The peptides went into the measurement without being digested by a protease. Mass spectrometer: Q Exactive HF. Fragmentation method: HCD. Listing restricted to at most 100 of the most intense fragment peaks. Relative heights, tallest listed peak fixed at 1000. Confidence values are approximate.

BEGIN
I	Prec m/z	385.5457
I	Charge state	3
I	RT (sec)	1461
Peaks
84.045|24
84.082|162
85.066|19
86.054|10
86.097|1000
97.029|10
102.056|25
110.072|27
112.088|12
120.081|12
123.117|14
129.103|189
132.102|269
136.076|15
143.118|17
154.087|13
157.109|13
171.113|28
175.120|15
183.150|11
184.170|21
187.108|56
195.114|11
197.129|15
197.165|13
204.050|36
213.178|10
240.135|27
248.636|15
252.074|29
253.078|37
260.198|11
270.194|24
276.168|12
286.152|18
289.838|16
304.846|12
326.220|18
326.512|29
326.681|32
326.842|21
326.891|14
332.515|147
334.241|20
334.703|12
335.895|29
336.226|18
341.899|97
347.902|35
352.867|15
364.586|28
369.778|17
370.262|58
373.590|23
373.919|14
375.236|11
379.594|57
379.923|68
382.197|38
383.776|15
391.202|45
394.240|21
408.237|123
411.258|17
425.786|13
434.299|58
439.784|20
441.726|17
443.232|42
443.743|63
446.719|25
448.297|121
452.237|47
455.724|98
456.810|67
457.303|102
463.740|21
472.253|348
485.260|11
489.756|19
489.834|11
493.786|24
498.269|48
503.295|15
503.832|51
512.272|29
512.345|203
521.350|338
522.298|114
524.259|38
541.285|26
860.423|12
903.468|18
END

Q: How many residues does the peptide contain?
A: It contains 9 residues.

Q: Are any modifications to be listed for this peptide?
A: No modifications to list.

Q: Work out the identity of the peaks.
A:
* 132.10 = y1
* 286.15 = b2
* 524.26 = b4
* 326.68 = b5(2+)
* 391.20 = b6(2+)
* 455.72 = b7(2+)
* 512.27 = b8(2+)
* 485.26 = y4-H2O
* 382.20 = b6-H2O(2+)
* 446.72 = b7-H2O(2+)
* 84.05 = imm. E-H2O
* 84.08 = imm. K-NH3
* 86.10 = imm. L/I
* 102.06 = imm. E
* 110.07 = imm. H
* 112.09 = imm. R-NH3

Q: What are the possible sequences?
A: RETHKEEIL
How sure: secure
Lower-ranked matches: -